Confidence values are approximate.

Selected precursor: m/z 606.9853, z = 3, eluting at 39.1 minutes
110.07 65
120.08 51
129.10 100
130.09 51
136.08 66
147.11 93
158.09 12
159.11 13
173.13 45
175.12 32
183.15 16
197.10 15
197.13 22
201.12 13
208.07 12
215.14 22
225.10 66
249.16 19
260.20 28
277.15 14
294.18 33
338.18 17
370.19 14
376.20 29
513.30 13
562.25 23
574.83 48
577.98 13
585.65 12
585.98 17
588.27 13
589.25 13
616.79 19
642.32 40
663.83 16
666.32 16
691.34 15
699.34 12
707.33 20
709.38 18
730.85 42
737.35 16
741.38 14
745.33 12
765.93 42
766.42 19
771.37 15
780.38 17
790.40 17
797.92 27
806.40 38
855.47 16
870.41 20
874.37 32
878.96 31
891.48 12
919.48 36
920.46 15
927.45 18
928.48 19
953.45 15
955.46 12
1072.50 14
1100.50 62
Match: SHLM[+15.9949]YAVREEVEVLK (99%)
Mods: oxidation on M4
Monoisotopic mass: 1817.9346 Da
Mass error: -0.3 ppm
Cleavages seen: 8 of 14
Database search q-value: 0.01
Stretches of unproven order: M4-E10
Peak labels: immonium H = 110.07, y(1)-H2O = 129.10, y(1)-NH3 = 130.09, immonium Y = 136.08, y(1) = 147.11, a(2) = 197.10, b(2) = 225.10, y(2) = 260.20, b(3) = 338.18, y(14)+++ = 577.98, prec-CH4SO+++ = 585.65, prec-CH4SO+++ iso1 = 585.98, b(10)++ = 616.79, b(11)++ = 666.32, b(12)++ = 730.85, y(12)++ = 741.38, y(13)-CH4SO++ = 765.93, b(13)-H2O++ = 771.37, b(13)++ = 780.38, y(13)++ = 797.92

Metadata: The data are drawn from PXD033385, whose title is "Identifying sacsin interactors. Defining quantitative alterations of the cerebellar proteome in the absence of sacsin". The study covers Homo sapiens and Mus musculus. The sample: strain: C57BL/6; material: cerebellum; genotype: Sacs knockout; extract: whole tissue lysate (8 M urea); method: Orbitrap Exploris 480. Enzyme used for proteolysis: trypsin. Fragmentation type: HCD.